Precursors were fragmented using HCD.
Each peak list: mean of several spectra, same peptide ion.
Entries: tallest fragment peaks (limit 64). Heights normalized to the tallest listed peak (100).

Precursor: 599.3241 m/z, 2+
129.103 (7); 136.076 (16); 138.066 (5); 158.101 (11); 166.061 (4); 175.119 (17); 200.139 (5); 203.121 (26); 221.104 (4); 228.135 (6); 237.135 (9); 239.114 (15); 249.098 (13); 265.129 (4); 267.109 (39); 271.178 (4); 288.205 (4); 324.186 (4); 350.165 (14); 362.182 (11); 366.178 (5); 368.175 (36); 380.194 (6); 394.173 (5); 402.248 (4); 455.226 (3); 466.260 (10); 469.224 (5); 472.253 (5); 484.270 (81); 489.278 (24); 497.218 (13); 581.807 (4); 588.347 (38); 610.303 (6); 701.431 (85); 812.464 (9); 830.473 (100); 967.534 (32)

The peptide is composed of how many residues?
The peptide has 10 residues.

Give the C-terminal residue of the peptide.
Arginine (R)

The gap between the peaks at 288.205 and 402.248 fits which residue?
They sit 114.043 apart, and that matches asparagine (N) (residue mass 114.043).

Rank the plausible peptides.
1. MVHELVSNLR	high, 99%

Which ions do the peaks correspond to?
  175.119 y1
  288.205 y2
  402.248 y3
  489.278 y4
  588.347 y5
  701.431 y6
  830.473 y7
  967.534 y8
  484.270 y8^2+
  368.175 b3
  497.218 b4
  610.303 b5
  271.178 y2-NH3
  472.253 y4-NH3
  812.464 y7-H2O
  350.165 b3-H2O
  203.121 a2
  469.224 a4
  200.139 NL-CO internal
  228.135 NL internal
  237.135 VH internal
  239.114 HE-CO internal
  249.098 HE-H2O internal
  267.109 HE internal
  362.182 HEL-H2O internal
  366.178 VHE internal
  380.194 HEL internal

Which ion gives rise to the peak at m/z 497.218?
At m/z 497.218: b4, corresponding to the first 4 residues (MVHE), charge 1+.